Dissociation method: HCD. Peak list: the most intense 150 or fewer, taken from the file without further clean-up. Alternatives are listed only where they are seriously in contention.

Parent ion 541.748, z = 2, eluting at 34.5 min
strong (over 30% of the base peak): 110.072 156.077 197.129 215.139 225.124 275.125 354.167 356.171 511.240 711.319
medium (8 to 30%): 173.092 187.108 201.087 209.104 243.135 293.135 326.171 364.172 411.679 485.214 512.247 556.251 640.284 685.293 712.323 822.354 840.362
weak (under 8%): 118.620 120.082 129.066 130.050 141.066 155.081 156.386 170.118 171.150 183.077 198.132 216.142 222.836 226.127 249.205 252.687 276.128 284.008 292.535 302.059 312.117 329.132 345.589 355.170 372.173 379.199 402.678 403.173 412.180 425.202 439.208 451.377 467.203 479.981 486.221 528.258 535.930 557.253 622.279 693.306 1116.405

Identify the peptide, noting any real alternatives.
ELEAEFAHH
Est. probability: 0.99
Lower-ranked matches: none

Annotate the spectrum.
mz,ion
156.077,y1
293.135,y2
364.172,y3
511.240,y4
640.284,y5
711.319,y6
840.362,y7
243.135,b2
372.173,b3
275.125,y2-H2O
622.279,y5-H2O
693.306,y6-H2O
822.354,y7-H2O
411.679,y7-H2O++
225.124,b2-H2O
354.167,b3-H2O
425.202,b4-H2O
215.139,a2
173.092,EA-CO internal
183.077,EA-H2O internal
201.087,EA internal
209.104,AH internal
356.171,FAH internal
485.214,EFAH internal
110.072,H immonium
120.082,F immonium
216.142,a2 M+1
226.127,b2-H2O M+1
276.128,y2-H2O M+1
355.170,b3-H2O M+1
412.180,y7-H2O++ M+1
486.221,EFAH internal M+1
512.247,y4 M+1
712.323,y6 M+1

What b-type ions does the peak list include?
b2 and b3.

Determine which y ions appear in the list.
y1, y2, y3, y4, y5, y6 and y7.

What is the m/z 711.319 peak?
The peak at m/z 711.319 is the ion y6, which here means the last 6 residues (AEFAHH), charge 1+.

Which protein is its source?
Homeobox protein MOX-1 (MEOX1, P50221), residues 185 to 193 (other genes whose proteins hold it: 1).